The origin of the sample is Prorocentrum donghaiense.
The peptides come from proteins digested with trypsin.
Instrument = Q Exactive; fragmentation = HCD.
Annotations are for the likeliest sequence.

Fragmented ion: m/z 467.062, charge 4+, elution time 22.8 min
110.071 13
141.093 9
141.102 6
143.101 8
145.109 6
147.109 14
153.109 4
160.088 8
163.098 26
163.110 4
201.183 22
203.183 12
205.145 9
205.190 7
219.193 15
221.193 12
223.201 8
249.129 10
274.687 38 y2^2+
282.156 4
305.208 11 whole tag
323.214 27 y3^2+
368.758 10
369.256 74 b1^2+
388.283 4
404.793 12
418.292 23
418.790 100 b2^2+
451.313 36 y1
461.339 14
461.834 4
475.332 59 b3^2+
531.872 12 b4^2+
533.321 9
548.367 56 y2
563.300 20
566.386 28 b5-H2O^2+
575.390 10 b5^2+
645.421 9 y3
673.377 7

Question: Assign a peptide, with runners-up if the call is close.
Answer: {"(itraq8)-K(itraq8)VIISAPPK(itraq8)": "very strong, 99%"}